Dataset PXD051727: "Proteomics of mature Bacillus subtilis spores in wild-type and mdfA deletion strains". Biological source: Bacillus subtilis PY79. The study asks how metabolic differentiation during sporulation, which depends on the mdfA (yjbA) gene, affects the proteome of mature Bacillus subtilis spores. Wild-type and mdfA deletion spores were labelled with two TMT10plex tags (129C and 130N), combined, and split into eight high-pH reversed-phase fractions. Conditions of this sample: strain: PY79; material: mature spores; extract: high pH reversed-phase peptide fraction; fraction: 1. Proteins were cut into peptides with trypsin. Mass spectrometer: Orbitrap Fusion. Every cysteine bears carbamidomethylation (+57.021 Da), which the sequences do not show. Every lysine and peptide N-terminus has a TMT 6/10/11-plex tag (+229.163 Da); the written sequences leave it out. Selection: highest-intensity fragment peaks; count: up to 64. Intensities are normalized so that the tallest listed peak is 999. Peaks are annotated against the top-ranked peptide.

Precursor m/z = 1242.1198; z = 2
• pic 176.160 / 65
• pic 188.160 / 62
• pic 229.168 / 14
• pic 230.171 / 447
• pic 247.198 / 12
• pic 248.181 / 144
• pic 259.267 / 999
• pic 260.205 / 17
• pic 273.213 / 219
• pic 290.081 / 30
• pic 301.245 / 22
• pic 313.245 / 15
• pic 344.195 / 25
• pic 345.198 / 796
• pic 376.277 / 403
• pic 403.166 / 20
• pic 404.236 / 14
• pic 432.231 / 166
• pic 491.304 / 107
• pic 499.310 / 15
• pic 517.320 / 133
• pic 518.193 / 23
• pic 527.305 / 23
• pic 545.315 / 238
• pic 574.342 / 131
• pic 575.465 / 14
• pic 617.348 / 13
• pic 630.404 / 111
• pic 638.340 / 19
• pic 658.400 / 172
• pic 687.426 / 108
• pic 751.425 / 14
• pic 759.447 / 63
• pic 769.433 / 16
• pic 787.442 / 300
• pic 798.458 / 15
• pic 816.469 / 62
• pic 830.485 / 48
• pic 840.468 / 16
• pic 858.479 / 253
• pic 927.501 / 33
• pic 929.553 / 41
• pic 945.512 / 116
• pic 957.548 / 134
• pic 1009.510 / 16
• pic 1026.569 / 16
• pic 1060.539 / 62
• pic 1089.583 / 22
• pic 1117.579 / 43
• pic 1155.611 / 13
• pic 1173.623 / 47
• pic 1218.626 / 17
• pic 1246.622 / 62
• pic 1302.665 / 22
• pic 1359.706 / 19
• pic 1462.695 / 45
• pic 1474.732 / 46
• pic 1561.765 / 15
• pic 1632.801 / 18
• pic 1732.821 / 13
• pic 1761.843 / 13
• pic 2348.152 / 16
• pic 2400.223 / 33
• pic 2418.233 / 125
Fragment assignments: 376.277 y(1) +K, 491.304 y(2) +D, 638.340 y(3) +M[+15.9949], 751.425 y(4) +L, 1009.510 y(6) +EE, 345.198 b(1) +N[+0.9840], 432.231 b(2) +S, 545.315 b(3) +L, 658.400 b(4) +I, 787.442 b(5) +E, 858.479 b(6) +A, 957.548 b(7) +V, 1117.579 b(8) +C, 1246.622 b(9) +E, 1359.706 b(10) +L, 1474.732 b(11) +D, 1732.821 b(13) +EE, 574.342 y(3)-CH4SO, 687.426 y(4)-CH4SO, 816.469 y(5)-CH4SO, 945.512 y(6)-CH4SO, 1060.539 y(7)-CH4SO, 1173.623 y(8)-CH4SO, 1302.665 y(9)-CH4SO, 1462.695 y(10)-CH4SO, 1561.765 y(11)-CH4SO, 1632.801 y(12)-CH4SO, 1761.843 y(13)-CH4SO, 527.305 b(3)-H2O, 769.433 b(5)-H2O, 840.468 b(6)-H2O, 404.236 a(2), 517.320 a(3), 630.404 a(4), 759.447 a(5), 830.485 a(6), 929.553 a(7), 1089.583 a(8), 1218.626 a(9), 290.081 int CE, 403.166 int CEL, 518.193 int CELD, 230.171 tag ion
ID: N[+0.9840]SLIEAVCELDEELM[+15.9949]DK - 0.99
Chemical formula: C99[13C]8H177N21[15N]2O39S2 | Calculated mass: 2482.2225 Da | Backbone bonds with an ion: 15 of 16 | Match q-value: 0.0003 | Taxon: Bacillus subtilis | Observed mass: 2482.225 Da